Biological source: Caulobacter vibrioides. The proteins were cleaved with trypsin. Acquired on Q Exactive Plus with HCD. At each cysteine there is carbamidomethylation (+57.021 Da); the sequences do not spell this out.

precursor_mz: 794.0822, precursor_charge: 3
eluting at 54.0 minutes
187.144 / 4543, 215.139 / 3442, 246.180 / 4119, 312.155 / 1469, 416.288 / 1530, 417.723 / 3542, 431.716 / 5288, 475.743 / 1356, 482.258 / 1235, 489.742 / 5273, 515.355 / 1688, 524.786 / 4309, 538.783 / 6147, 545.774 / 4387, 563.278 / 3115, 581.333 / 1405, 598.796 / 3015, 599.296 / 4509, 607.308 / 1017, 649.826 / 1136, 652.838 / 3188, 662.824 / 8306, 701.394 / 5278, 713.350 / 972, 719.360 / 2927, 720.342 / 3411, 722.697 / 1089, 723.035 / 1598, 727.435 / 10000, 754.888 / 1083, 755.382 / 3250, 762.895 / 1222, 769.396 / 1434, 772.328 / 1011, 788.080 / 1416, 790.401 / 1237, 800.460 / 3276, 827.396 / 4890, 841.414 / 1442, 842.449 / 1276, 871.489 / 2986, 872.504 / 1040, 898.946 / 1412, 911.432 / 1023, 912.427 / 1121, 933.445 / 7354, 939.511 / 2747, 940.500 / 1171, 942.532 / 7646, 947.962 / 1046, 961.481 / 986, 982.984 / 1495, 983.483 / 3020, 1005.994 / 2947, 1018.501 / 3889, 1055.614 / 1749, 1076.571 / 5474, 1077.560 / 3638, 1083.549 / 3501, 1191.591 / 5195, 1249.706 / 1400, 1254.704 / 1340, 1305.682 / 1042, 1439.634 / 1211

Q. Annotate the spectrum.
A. y_2 (246.18); y_4 (416.29); y_5 (515.36); y_7 (727.44); y_8 (842.45); y_11 (1191.59); y_19++ (1083.55); b_2 (215.14); b_6 (769.40); b_8 (939.51); b_9 (1076.57); b_9++ (538.78); b_11++ (652.84); b_14++ (827.40); b_16++ (933.45); b_17++ (982.98); b_18++ (1018.50); a_2 (187.14); p-H2O+++ (788.08); int PDV (312.16); int PDVAV (482.26); int PDVAVV (581.33); b_17++ isotope (983.48)

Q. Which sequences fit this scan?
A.
1. LTPWRDLGHIDSFDPDVAVVK: 0.99

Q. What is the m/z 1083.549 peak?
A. The identity of the m/z 1083.549 peak is y_19++: the last 19 residues (PWRDLGHIDSFDPDVAVVK), charge 2+.

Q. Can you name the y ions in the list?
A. y2, y4, y5, y7, y8, y11 and y19.

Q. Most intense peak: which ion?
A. m/z 727.435 = y_7; the last 7 residues (PDVAVVK), charge 1+.